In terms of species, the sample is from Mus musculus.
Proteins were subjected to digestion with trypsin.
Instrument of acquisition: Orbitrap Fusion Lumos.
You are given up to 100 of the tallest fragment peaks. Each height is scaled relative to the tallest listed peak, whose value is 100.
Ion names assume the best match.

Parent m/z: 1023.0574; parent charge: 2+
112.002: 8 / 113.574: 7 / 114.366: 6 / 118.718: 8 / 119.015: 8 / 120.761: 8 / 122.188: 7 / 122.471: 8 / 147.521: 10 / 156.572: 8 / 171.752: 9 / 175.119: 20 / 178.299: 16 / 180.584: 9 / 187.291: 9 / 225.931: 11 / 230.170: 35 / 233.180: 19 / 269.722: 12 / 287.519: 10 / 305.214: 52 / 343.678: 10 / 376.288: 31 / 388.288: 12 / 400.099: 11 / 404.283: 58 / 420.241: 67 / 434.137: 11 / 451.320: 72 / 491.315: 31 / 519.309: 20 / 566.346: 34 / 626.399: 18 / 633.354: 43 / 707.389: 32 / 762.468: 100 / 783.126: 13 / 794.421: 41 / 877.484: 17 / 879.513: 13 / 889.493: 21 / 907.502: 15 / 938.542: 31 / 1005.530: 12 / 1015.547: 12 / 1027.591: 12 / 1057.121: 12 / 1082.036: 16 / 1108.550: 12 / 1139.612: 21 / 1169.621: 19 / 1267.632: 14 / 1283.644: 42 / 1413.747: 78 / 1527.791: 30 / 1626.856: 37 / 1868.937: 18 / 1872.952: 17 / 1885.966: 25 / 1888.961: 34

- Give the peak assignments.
  451.320,y1 +K(tmtpro)
566.346,y2 +D
762.468,y4 +PV
404.283,b1 +(tmtpro)-V
491.315,b2 +S
707.389,b4 +SE
794.421,b5 +S
907.502,b6 +I
1283.644,b9 +NFD
889.493,b6-H2O
376.288,a1
879.513,a6
305.214,intact tag

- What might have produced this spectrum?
  (tmtpro)-VSSESINFDPVDK(tmtpro) (very high, 99%)

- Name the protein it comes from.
  Interleukin-6 receptor subunit beta (Il6st, Q00560), residues 205 to 217.

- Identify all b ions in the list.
  b1, b2, b4, b5, b6 and b9.